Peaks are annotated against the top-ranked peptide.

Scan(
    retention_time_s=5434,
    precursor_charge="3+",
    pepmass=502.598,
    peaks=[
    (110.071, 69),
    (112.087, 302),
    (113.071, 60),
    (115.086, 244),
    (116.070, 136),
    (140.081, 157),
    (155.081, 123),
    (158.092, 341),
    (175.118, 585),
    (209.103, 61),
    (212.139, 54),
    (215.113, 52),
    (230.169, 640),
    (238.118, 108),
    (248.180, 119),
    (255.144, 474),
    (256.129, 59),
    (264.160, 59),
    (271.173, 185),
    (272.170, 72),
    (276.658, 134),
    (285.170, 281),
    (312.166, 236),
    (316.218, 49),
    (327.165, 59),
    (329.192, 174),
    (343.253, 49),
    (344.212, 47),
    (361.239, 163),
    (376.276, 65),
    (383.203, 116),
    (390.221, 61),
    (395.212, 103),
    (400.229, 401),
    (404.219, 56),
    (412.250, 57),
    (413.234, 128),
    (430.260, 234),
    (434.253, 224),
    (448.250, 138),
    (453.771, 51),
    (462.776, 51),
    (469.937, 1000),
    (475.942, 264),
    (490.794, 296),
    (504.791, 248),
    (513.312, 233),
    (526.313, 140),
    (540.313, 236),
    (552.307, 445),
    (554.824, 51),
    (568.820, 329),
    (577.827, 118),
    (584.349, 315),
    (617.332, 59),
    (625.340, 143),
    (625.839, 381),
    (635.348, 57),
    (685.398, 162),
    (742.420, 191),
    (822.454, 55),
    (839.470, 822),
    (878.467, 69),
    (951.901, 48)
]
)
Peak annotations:
- y_1 +R, 175.118
- y_2 +P, 272.170
- y_3 +G, 329.192
- y_4 +A, 400.229
- y_5 +I, 513.312
- y_6 +A, 584.349
- y_7 +T, 685.398
- y_8 +G, 742.420
- y_9 +P, 839.470
- b_2 +(tmt)-GG, 344.212
- y_1-NH3, 158.092
- y_2-NH3, 255.144
- y_3-NH3, 312.166
- y_4-NH3, 383.203
- b_3-H3PO4, 413.234
- b_4-H3PO4^2, 285.170
- b_8-H3PO4^2, 448.250
- b_9-H3PO4^2, 504.791
- b_10-H3PO4^2, 540.313
- b_11-H3PO4^2, 568.820
- a_2, 316.218
- p-H3PO4^3, 469.937
- int(PG), 155.081
- int(PGT-H2O), 238.118
- int(PGT), 256.129
- int(PGTA), 327.165
- Imm-R-NH3, 112.087
- intact tag, 230.169
Top candidate: (tmt)-GGS(ph)RPGTAIAGPR
ID confidence: 99%
Alternative assignments: none in contention
Modifications: a TMT 6/10/11-plex tag on the N-terminus and phosphorylation on S3 | Chemical formula: C57[13C]4H106N20[15N]O21P | Share of listed intensity explained: 63% | Bonds covered: 10 of 12 | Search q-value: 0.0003 | Protein: Uncharacterized protein (CHLRE_12g484900v5, A0A2K3D1R4) | Protein's organism: Chlamydomonas reinhardtii | Measured neutral mass: 1504.772 Da | Order not fixed by the main ion series: G1-G2, S3-R4

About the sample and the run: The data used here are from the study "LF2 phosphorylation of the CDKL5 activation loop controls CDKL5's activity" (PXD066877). Biological source: Chlamydomonas reinhardtii. The sample: method: TMT 6-plex, Q Exactive Plus. The protease used was trypsin. Fragmentation used: HCD.